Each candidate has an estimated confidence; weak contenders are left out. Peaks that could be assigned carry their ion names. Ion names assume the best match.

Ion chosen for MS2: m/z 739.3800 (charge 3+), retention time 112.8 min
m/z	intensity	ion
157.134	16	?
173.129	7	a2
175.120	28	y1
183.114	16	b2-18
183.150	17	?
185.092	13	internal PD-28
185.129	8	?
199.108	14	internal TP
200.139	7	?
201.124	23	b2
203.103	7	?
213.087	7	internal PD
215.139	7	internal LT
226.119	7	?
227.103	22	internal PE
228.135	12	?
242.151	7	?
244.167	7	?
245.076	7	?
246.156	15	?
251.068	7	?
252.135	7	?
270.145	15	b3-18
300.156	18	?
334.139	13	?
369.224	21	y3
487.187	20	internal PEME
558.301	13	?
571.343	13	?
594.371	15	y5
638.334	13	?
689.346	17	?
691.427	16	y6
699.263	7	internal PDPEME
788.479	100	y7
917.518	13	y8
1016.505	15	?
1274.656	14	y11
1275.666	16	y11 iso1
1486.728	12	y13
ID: LSSLN(+0.98)LTPDPEMEPPPKPPR - probable, 85%
Modifications: deamidation on N5
Formula: C98H158N24O32S
Theoretical neutral mass: 2215.1195 Da
Intensity explained: 63%
Backbone bonds with an ion: 9 of 19
Protein match: [F-actin]-monooxygenase MICAL1 (MICAL1, Q8TDZ2)
Species: Homo sapiens

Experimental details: Origin (species): Homo sapiens. Experimental condition: material: colon mucosa biopsy (sigmoid); clinical group: ulcerative colitis (non-inflamed tissue); method: nanoLC C18, Q Exactive Plus, positive DDA, label-free. enzyme=trypsin. Fragmentation used: HCD.